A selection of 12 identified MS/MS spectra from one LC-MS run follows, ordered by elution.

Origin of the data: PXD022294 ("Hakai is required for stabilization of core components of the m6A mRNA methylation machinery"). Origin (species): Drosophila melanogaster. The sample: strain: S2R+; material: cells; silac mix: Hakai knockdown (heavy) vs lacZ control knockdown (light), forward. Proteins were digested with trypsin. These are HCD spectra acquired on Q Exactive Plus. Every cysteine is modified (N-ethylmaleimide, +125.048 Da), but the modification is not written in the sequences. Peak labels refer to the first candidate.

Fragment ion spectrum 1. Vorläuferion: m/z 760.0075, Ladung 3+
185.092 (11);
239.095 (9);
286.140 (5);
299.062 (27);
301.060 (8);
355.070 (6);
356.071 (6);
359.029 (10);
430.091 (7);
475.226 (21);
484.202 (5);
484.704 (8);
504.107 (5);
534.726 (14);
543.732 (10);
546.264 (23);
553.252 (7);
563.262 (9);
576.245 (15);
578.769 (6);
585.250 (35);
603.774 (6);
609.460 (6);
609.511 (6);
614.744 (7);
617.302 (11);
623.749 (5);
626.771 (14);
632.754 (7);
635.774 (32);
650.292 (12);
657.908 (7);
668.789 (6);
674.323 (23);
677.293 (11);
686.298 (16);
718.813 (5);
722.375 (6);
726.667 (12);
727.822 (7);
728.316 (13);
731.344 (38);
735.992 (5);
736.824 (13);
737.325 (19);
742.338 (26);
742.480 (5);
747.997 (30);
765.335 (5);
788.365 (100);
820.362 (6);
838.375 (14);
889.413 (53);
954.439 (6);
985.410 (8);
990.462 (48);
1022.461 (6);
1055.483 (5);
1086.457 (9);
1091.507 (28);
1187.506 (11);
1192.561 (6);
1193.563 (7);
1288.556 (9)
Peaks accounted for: 475.226 is y4; 546.264 is y5 +A; 617.302 is y6 +A; 674.323 is y7 +G; 731.344 is y8 +G; 788.365 is y9 +G; 889.413 is y10 +T; 990.462 is y11 +T; 1091.507 is y12 +T; 1192.561 is y13 +T; 563.262 is b5; 650.292 is b6 +S; 737.325 is b7 +S; 838.375 is b8 +T; 985.410 is b9 +M[+15.9949]; 1086.457 is b10 +T; 543.732 is b10++; 1187.506 is b11 +T; 1288.556 is b12 +T; 820.362 is b8-H2O; 484.202 is b9-H2O++; 1022.461 is b10-CH4SO; 534.726 is b10-H2O++; 585.250 is b11-H2O++; 635.774 is b12-H2O++; 686.298 is b13-H2O++; 736.824 is b14-H2O++; 765.335 is b15-H2O++; 1193.563 is y13 isotope
Possible sequences:
1. RM[+15.9949]STASSTM[+15.9949]TTTTTGGGAAGNER - confident
Chemical formula: C85H148N30O39S2
Precursor mass error: +2.0 ppm
Protein: Abelson interacting protein, isoform D (Abi, A0A0B4K774)

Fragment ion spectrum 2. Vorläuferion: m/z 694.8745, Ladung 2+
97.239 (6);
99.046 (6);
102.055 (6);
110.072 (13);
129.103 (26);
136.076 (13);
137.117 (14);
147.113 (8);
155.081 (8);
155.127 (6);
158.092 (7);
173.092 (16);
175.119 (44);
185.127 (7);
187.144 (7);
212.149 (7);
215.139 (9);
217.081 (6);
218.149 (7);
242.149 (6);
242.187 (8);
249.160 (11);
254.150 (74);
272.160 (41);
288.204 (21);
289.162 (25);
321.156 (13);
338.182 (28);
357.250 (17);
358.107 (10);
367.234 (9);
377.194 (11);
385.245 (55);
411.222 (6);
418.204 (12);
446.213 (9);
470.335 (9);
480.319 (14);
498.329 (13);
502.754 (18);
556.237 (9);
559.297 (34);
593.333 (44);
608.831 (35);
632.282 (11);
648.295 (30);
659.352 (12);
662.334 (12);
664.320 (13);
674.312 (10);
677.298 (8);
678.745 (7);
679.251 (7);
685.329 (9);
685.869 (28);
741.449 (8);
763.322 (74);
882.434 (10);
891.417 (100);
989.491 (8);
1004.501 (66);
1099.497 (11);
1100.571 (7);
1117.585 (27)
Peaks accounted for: 175.119 is y1 +R; 289.162 is y2 +N; 418.204 is y3 +E; 648.295 is y5 +TE; 763.322 is y6 +D; 891.417 is y7 +K; 446.213 is y7++; 1004.501 is y8 +L; 502.754 is y8++; 1117.585 is y9 +L; 559.297 is y9++; 608.831 is y10++ +V; 659.352 is y11++ +T; 173.092 is b2 +AT; 272.160 is b3 +V; 385.245 is b4 +L; 498.329 is b5 +L; 741.449 is b7 +KD; 158.092 is y1-NH3; 155.081 is b2-H2O; 254.150 is b3-H2O; 367.234 is b4-H2O; 480.319 is b5-H2O; 357.250 is a4; 470.335 is a5; 685.869 is precursor-H2O++; 217.081 is internal DT; 242.187 is internal LK; 102.055 is immonium E
Possible sequences:
1. ATVLLKDTEENR - confident
Chemical formula: C58H101N17O22
Precursor mass error: +2.7 ppm
Protein: Protein male-specific lethal-3 (msl-3, P50536)

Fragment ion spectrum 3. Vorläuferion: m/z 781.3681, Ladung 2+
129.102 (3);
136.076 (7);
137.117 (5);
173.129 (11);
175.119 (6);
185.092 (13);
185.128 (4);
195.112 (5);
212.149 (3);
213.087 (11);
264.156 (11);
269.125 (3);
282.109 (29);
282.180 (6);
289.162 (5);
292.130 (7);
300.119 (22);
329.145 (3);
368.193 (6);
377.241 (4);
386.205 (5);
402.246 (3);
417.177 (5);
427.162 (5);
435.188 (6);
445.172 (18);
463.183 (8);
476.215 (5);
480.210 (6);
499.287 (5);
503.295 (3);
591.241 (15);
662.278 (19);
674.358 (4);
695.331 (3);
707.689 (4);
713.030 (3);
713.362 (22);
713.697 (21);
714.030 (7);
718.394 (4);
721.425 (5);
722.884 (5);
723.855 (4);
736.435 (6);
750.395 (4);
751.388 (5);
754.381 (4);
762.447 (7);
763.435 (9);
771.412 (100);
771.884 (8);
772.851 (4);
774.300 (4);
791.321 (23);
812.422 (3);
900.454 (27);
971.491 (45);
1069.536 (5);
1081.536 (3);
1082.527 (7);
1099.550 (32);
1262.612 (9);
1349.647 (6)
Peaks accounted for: 175.119 is y1 +R; 289.162 is y2 +N; 402.246 is y3 +I; 503.295 is y4 +T; 674.358 is y6 +GN; 771.412 is y7 +P; 900.454 is y8 +E; 971.491 is y9 +A; 1099.550 is y10 +Q; 1262.612 is y11 +Y; 1349.647 is y12 +S; 723.855 is y13++ +P; 213.087 is b2 +DP; 300.119 is b3 +S; 463.183 is b4 +Y; 591.241 is b5 +Q; 662.278 is b6 +A; 791.321 is b7 +E; 754.381 is y7-NH3; 1081.536 is y10-H2O; 1082.527 is y10-NH3; 282.109 is b3-H2O; 445.172 is b4-H2O; 774.300 is b7-NH3; 185.092 is a2; 435.188 is a4; 772.851 is precursor-NH3++; 269.125 is internal PGN; 292.130 is internal YQ; 329.145 is internal QAE; 386.205 is internal GNTI; 476.215 is internal PSYQ; 136.076 is immonium Y
Possible sequences:
1. DPSYQAEPGNTINR - confident
Chemical formula: C65H100N20O25
Precursor mass error: +3.1 ppm
Protein: LD20423p (Dmel\CG9641, Q9VQJ6)

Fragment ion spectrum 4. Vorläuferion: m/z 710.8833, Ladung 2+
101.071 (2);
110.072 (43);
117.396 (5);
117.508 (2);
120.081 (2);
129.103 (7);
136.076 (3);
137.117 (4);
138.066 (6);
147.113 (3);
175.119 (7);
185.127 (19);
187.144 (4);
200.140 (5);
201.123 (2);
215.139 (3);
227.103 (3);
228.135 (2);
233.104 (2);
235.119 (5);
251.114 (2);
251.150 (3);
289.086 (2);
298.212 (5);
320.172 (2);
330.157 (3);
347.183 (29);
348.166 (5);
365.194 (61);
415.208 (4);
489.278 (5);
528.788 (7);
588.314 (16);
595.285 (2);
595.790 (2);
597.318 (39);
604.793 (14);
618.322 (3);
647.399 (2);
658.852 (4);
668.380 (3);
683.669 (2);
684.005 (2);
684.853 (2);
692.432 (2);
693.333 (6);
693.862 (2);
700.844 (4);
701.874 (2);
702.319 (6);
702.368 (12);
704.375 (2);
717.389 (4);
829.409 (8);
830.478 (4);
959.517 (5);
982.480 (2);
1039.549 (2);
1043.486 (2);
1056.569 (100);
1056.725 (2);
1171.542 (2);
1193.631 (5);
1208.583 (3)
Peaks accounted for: 175.119 is y1 +R; 489.278 is y4 +SVQ; 618.322 is y5 +E; 717.389 is y6 +V; 830.478 is y7 +L; 959.517 is y8 +E; 1056.569 is y9 +P; 528.788 is y9++; 1193.631 is y10 +H; 597.318 is y10++; 228.135 is b2 +NL; 365.194 is b3 +H; 704.375 is b6 +PEL; 1039.549 is y9-NH3; 588.314 is y10-H2O++; 347.183 is b3-H2O; 348.166 is b3-NH3; 200.140 is a2; 701.874 is precursor-H2O++; 702.368 is precursor-NH3++; 227.103 is internal PE; 235.119 is internal HP; 251.150 is internal LH; 101.071 is immonium Q; 110.072 is immonium H
Possible sequences:
1. NLHPELVESVQR - confident
Chemical formula: C61H101N19O20
Precursor mass error: +3.5 ppm
Protein: GH01794p (Rcd5, Q9VZJ3)

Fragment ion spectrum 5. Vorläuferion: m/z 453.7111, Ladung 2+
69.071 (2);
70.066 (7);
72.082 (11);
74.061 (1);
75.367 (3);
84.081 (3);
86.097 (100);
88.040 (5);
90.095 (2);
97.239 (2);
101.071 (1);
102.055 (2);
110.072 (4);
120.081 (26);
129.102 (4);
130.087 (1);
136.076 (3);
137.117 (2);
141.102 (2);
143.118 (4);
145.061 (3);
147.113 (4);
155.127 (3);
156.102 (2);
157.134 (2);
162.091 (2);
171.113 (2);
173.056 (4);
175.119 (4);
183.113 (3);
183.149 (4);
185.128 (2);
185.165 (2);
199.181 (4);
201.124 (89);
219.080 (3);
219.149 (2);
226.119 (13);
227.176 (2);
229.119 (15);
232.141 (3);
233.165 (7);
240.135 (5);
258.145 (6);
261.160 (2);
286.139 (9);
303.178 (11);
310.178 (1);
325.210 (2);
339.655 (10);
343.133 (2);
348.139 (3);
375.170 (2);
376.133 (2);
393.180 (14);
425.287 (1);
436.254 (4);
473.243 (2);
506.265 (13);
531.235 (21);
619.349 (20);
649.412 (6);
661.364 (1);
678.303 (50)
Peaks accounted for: 175.119 is y1 +R; 232.141 is y2 +G; 303.178 is y3 +A; 531.235 is y4 +C; 678.303 is y5 +F; 339.655 is y5++; 229.119 is b2 +DI; 88.040 is a1; 201.124 is a2; 233.165 is internal IF-CO; 261.160 is internal IF; 348.139 is internal FC-CO; 376.133 is internal FC; 86.097 is immonium L/I; 120.081 is immonium F
Possible sequences:
1. DIFCAGR - fairly confident
Chemical formula: C39H59N11O12S
Precursor mass error: +1.2 ppm
Protein: T-complex protein 1 subunit eta (CCT7, Q9VHL2)

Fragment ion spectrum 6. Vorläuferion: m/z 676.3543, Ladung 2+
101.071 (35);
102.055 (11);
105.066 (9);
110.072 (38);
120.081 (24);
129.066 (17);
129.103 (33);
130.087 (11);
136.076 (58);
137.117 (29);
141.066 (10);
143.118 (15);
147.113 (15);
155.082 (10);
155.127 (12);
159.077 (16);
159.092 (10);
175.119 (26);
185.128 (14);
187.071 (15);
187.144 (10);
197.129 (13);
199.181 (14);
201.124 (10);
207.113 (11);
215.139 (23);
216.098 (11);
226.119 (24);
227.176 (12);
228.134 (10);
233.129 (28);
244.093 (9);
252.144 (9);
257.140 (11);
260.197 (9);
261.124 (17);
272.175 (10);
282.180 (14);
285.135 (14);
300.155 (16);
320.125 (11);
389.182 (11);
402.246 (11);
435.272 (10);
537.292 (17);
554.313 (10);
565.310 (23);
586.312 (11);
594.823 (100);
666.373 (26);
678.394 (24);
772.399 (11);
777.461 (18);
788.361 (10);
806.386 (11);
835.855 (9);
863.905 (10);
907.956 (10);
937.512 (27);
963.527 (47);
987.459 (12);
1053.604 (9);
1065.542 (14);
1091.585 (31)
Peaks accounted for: 175.119 is y1 +R; 402.246 is y3 +LN; 565.310 is y4 +Y; 678.394 is y5 +L; 777.461 is y6 +V; 963.527 is y8 +GE; 1091.585 is y9 +Q; 594.823 is y10++ +P; 261.124 is b2 +YP; 389.182 is b3 +Q; 537.292 is y9-H2O++; 586.312 is y10-NH3++; 233.129 is a2; 101.071 is immonium Q; 102.055 is immonium E; 136.076 is immonium Y
Possible sequences:
1. YPQGEVLYLNR - confident
Chemical formula: C62H94N16O18
Precursor mass error: +0.6 ppm

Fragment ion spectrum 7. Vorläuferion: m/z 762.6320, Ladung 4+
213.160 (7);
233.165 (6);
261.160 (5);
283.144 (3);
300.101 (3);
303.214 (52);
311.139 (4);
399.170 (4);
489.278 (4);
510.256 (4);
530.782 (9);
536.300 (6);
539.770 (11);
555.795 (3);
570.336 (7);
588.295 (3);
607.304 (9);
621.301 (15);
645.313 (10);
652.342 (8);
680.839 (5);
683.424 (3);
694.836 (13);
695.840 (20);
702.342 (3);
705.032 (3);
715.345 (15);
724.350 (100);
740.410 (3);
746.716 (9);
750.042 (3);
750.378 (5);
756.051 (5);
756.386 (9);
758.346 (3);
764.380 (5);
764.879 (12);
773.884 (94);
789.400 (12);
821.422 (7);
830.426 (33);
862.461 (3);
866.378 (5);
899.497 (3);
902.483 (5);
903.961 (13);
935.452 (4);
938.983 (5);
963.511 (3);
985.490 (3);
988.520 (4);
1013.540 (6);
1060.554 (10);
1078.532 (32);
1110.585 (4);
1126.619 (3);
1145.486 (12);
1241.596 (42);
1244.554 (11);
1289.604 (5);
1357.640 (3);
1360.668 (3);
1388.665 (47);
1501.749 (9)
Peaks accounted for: 303.214 is y2 +KR; 489.278 is y4 +AD; 652.342 is y5 +Y; 789.400 is y6 +H; 902.483 is y7 +L; 1060.554 is y9 +GT; 530.782 is y9++; 588.295 is y10++ +D; 645.313 is y11++ +N; 695.840 is y12++ +T; 724.350 is y13++ +G; 773.884 is y14++ +V; 830.426 is y15++ +I; 903.961 is y16++ +F; 985.490 is y17++ +Y; 213.160 is b2 +VL; 536.300 is b4 +WH; 862.461 is b7 +PTQ; 963.511 is b8 +T; 1078.532 is b9 +D; 539.770 is b9++; 1241.596 is b10 +Y; 621.301 is b10++; 1388.665 is b11 +F; 694.836 is b11++; 1501.749 is b12 +I; 715.345 is y13-H2O++; 764.879 is y14-H2O++; 821.422 is y15-H2O++; 1360.668 is a11; 233.165 is internal FI-CO; 261.160 is internal FI; 283.144 is internal YF-CO; 311.139 is internal YF
Possible sequences:
1. VLWHPTQTDYFIVGTNDGTLHYADKR - confident
Chemical formula: C139H203N37O41
Precursor mass error: +1.7 ppm
Protein: Periodic tryptophan protein 1 homolog (nclb, A1Z8D0)

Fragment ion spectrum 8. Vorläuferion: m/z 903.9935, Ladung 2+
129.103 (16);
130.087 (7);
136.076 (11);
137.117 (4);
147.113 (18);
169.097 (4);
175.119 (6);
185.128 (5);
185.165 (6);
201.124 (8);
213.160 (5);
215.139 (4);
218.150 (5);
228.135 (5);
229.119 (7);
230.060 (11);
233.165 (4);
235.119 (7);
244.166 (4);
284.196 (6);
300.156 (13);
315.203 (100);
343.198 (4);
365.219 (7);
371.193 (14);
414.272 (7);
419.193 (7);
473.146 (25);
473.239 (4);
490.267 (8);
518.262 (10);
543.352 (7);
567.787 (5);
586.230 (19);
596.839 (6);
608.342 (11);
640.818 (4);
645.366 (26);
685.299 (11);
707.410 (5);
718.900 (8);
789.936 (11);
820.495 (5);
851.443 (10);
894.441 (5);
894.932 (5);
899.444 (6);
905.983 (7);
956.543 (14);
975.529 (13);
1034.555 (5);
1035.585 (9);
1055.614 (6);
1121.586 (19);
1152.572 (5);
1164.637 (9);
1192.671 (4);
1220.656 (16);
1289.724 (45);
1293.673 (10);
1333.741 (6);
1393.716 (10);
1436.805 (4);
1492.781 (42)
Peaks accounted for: 147.113 is y1 +K; 218.150 is y2 +A; 315.203 is y3 +P; 414.272 is y4 +V; 956.543 is y9; 1055.614 is y10 +V; 1192.671 is y11 +H; 596.839 is y11++; 1289.724 is y12 +P; 645.366 is y12++; 718.900 is y13++ +F; 789.936 is y15++ +AA; 229.119 is b2 +VE; 300.156 is b3 +A; 371.193 is b4 +A; 518.262 is b5 +F; 851.443 is b8 +PHV; 1152.572 is b11 +SVD; 640.818 is b12++ +Q; 1393.716 is b13 +L; 1492.781 is b14 +V; 129.103 is y1-H2O; 130.087 is y1-NH3; 567.787 is b11-H2O++; 201.124 is a2; 343.198 is a4; 490.267 is a5; 169.097 is internal PA; 185.165 is internal LV-CO; 213.160 is internal LV; 235.119 is internal PH; 419.193 is internal EAAF
Possible sequences:
1. VEAAFPHVSVDQLVPAK - confident
Chemical formula: C83H131N21O24
Precursor mass error: +2.7 ppm
Protein: Ligatin (eIF2D, Q9GU72)

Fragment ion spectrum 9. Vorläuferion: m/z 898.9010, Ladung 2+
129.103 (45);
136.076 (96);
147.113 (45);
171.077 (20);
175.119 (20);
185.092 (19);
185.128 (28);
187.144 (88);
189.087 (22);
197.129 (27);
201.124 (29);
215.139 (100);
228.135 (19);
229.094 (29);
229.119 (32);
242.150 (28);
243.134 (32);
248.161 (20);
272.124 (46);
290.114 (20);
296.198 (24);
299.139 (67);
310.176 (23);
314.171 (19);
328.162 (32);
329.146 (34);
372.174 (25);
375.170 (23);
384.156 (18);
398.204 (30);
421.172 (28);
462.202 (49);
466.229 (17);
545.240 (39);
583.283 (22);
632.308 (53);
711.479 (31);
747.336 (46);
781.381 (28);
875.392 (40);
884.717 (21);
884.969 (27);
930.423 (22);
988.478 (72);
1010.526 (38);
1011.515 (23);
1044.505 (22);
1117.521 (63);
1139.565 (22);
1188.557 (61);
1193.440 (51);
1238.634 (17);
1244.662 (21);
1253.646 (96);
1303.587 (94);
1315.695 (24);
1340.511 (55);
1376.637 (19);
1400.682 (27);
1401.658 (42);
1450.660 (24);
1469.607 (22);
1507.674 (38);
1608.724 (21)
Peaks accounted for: 147.113 is y1 +K; 375.170 is y2 +C; 462.202 is y3 +S; 632.308 is y5 +GL; 747.336 is y6 +D; 875.392 is y7 +Q; 988.478 is y8 +L; 1117.521 is y9 +E; 1188.557 is y10 +A; 1303.587 is y11 +D; 1450.660 is y12 +F; 1507.674 is y13 +G; 1608.724 is y14 +T; 189.087 is b2 +ST; 129.103 is y1-H2O; 171.077 is b2-H2O; 272.124 is b3-H2O; 329.146 is b4-H2O; 314.171 is internal AEL; 421.172 is internal TGFD
Possible sequences:
1. STTGFDAELQDGLSCK - fairly confident
Chemical formula: C75H117N19O30S
Precursor mass error: -3.3 ppm
Protein: Inosine-5'-monophosphate dehydrogenase (ras, Q07152)

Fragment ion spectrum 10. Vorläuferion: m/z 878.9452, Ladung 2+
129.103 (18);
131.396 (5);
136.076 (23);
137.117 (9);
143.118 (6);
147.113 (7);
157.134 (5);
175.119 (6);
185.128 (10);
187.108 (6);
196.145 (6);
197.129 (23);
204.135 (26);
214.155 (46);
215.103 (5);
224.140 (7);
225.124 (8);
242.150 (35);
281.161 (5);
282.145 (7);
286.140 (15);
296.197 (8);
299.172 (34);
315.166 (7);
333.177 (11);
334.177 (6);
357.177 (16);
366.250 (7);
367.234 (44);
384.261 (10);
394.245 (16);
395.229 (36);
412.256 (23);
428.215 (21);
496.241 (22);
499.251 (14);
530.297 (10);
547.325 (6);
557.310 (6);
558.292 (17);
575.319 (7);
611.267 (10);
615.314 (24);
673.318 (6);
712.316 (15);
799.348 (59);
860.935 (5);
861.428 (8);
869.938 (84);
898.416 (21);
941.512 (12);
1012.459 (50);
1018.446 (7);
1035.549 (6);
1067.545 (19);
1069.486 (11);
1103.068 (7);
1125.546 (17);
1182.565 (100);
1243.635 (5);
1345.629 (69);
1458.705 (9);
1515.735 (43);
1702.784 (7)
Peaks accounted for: 147.113 is y1 +K; 204.135 is y2 +G; 333.177 is y3 +E; 496.241 is y4 +Y; 611.267 is y5 +D; 712.316 is y6 +T; 799.348 is y7 +S; 898.416 is y8 +V; 1012.459 is y9 +N; 1125.546 is y10 +L; 1182.565 is y11 +G; 1345.629 is y12 +Y; 673.318 is y12++; 1458.705 is y13 +L; 1515.735 is y14 +G; 242.150 is b2 +QL; 299.172 is b3 +G; 412.256 is b4 +L; 575.319 is b5 +Y; 129.103 is y1-H2O; 187.108 is y2-NH3; 315.166 is y3-H2O; 224.140 is b2-H2O; 225.124 is b2-NH3; 281.161 is b3-H2O; 282.145 is b3-NH3; 394.245 is b4-H2O; 395.229 is b4-NH3; 557.310 is b5-H2O; 558.292 is b5-NH3; 615.314 is b6-NH3; 941.512 is b9-NH3; 1243.635 is b12-H2O; 214.155 is a2; 384.261 is a4; 547.325 is a5; 869.938 is precursor-H2O++; 334.177 is internal GLY; 136.076 is immonium Y
Possible sequences:
1. QLGLYGLNVSTDYEGK - confident
Chemical formula: C78H121N19O27
Precursor mass error: +4.5 ppm
Protein: Complex I assembly factor Egm, mitochondrial (Egm, Q5U117)

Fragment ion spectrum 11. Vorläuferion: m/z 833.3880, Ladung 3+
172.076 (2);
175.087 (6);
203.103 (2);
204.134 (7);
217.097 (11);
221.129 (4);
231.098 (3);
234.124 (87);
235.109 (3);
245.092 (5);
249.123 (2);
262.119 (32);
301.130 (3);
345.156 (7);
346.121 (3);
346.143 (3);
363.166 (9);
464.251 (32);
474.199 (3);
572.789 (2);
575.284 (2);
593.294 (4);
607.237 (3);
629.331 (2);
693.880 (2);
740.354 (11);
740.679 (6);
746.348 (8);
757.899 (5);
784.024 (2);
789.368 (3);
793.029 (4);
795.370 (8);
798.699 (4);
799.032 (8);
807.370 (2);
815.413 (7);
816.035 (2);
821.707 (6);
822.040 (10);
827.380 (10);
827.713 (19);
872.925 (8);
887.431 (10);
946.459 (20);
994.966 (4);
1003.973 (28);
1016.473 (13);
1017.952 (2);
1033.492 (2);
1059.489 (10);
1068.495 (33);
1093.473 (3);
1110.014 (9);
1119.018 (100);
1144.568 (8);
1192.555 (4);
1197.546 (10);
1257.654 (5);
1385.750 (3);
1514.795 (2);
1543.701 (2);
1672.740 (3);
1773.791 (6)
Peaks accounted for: 204.134 is y2 +GK; 464.251 is y4 +PY; 593.294 is y5 +E; 887.431 is y7 +FF; 1016.473 is y8 +E; 1144.568 is y9 +K; 572.789 is y9++; 1257.654 is y10 +L; 629.331 is y10++; 1385.750 is y11 +K; 1514.795 is y12 +E; 757.899 is y12++; 815.413 is y13++ +D; 872.925 is y14++ +D; 946.459 is y15++ +F; 1003.973 is y16++ +D; 1068.495 is y17++ +E; 1119.018 is y18++ +T; 746.348 is y18+++; 1192.555 is y19++ +F; 795.370 is y19+++; 262.119 is b2 +NF; 363.166 is b3 +T; 607.237 is b5 +ED; 1017.952 is b16++; 575.284 is y5-H2O; 994.966 is y16-H2O++; 1059.489 is y17-H2O++; 1110.014 is y18-H2O++; 245.092 is b2-NH3; 345.156 is b3-H2O; 346.143 is b3-NH3; 474.199 is b4-H2O; 234.124 is a2; 827.380 is precursor-H2O+++; 827.713 is precursor-NH3+++; 203.103 is internal TE-CO; 221.129 is internal FT-CO; 231.098 is internal TE; 249.123 is internal FT
Possible sequences:
1. NFTEDFDDEKLKEFFEPYGK - confident
Chemical formula: C116H160N24O38
Precursor mass error: +3.9 ppm
Protein: Polyadenylate-binding protein (pAbp, P21187)

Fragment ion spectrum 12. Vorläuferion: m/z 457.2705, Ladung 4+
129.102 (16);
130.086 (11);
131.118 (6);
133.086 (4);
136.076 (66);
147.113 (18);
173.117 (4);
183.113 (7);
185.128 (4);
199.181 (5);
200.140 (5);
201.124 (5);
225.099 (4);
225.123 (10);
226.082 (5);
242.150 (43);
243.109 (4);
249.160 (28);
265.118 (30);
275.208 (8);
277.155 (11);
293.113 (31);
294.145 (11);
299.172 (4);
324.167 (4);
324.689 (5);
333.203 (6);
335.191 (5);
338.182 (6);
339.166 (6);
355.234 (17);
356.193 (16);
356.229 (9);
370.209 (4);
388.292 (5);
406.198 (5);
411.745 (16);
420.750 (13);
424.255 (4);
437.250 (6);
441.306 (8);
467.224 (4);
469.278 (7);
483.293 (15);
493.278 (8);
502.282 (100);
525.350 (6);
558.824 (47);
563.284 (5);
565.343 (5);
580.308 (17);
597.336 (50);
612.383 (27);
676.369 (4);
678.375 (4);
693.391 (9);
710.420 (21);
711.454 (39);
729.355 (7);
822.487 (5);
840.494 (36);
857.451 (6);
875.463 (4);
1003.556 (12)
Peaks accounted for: 147.113 is y1 +K; 275.208 is y2 +K; 388.292 is y3 +L; 525.350 is y4 +H; 612.383 is y5 +S; 711.454 is y6 +V; 356.229 is y6++; 840.494 is y7 +E; 420.750 is y7++; 1003.556 is y8 +Y; 502.282 is y8++; 335.191 is y8+++; 558.824 is y9++ +L; 242.150 is b2 +LQ; 355.234 is b3 +L; 483.293 is b4 +Q; 597.336 is b5 +N; 710.420 is b6 +L; 129.102 is y1-H2O; 130.086 is y1-NH3; 822.487 is y7-H2O; 411.745 is y7-H2O++; 493.278 is y8-H2O++; 225.123 is b2-NH3; 580.308 is b5-NH3; 693.391 is b6-NH3; 225.099 is internal SH; 243.109 is internal QN; 249.160 is internal LY-CO; 265.118 is internal YE-CO; 277.155 is internal LY; 293.113 is internal YE; 324.167 is internal VSH; 338.182 is internal SHL; 356.193 is internal LQN; 370.209 is internal QLQ; 406.198 is internal LYE; 437.250 is internal VSHL; 469.278 is internal LQNL; 136.076 is immonium Y
Possible sequences:
1. LQLQNLLYEVSHLKK - confident
Chemical formula: C84H140N22O23
Precursor mass error: +3.7 ppm
Protein: THO complex subunit 5 (thoc5, Q9W1F4)